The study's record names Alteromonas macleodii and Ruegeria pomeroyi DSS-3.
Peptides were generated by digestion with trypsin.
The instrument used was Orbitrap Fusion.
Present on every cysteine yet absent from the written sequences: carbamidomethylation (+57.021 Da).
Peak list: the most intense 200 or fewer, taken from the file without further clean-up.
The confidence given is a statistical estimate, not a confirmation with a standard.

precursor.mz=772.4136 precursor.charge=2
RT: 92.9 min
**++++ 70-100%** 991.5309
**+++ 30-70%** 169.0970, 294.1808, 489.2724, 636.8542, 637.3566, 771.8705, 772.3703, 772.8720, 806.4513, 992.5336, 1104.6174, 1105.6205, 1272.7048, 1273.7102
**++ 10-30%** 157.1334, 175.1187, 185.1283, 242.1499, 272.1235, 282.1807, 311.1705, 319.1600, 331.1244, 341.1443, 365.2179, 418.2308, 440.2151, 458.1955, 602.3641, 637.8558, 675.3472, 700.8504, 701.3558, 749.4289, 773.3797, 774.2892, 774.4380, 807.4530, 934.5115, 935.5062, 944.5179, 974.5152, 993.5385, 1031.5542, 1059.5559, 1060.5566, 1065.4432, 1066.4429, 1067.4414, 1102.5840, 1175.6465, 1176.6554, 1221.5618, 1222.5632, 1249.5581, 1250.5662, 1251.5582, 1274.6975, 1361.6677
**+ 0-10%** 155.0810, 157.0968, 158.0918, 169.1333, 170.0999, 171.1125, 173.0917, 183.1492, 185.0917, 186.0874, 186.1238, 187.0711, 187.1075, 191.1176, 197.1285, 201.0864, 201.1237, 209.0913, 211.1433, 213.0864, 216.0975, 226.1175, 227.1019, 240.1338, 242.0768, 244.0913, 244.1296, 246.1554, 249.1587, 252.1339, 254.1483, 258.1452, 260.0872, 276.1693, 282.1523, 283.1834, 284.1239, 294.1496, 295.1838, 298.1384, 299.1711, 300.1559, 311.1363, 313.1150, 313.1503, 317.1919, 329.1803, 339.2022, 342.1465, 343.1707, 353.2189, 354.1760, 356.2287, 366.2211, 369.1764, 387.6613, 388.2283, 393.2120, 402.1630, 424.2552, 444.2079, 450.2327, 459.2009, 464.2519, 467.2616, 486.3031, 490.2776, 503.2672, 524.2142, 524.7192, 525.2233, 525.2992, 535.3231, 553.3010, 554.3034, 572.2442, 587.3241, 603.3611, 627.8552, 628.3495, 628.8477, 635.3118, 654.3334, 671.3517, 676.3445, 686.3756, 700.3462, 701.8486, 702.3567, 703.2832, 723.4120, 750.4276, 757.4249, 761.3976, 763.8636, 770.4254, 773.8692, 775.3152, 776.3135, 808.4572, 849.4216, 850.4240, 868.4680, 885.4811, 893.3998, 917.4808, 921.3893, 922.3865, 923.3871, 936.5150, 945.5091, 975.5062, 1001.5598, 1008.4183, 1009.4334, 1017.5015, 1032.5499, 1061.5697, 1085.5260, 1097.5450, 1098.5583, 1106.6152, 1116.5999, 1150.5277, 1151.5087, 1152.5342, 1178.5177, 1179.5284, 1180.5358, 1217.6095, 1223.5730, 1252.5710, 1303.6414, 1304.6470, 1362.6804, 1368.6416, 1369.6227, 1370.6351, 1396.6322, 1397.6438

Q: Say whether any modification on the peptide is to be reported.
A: No, nothing to report.

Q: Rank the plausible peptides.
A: {"AAEPALGQGFITAAAR": 0.99}

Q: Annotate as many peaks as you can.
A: 175.1187 y1 +R; 246.1554 y2 +A; 317.1919 y3 +A; 388.2283 y4 +A; 489.2724 y5 +T; 602.3641 y6 +I; 749.4289 y7 +F; 806.4513 y8 +G; 934.5115 y9 +Q; 991.5309 y10 +G; 1104.6174 y11 +L; 1175.6465 y12 +A; 1272.7048 y13 +P; 636.8542 y13++; 272.1235 b3 +AAE; 369.1764 b4 +P; 440.2151 b5 +A; 553.3010 b6 +L; 158.0918 y1-NH3; 917.4808 y9-NH3; 974.5152 y10-NH3; 627.8552 y13-H2O++; 628.3495 y13-NH3++; 244.1296 a3; 525.2992 a6; 242.1499 internal-ALG; 282.1807 internal-PAL; 298.1384 internal-AEP; 299.1711 internal-LGQ; 339.2022 internal-PALG; 467.2616 internal-PALGQ; 283.1834 internal-PAL M+1; 490.2776 y5 M+1; 554.3034 b6 M+1; 628.8477 y13-NH3++ M+1; 637.3566 y13++ M+1; 637.8558 y13++ M+2; 750.4276 y7 M+1; 807.4530 y8 M+1; 808.4572 y8 M+2; 992.5336 y10 M+1; 993.5385 y10 M+2; 1105.6205 y11 M+1; 1106.6152 y11 M+2; 1176.6554 y12 M+1; 1273.7102 y13 M+1
Likely co-fragmented peptide: RADDNMAFSGLAFK/2 at m/z 771.87, with 294.1808 y2; 343.1707 b3; 365.2179 y3; 458.1955 b4; 535.3231 y5; 572.2442 b5; 703.2832 b6; 921.3893 b8; 1008.4183 b9; 1065.4432 b10; 1178.5177 b11; 1249.5581 b12; 1396.6322 b13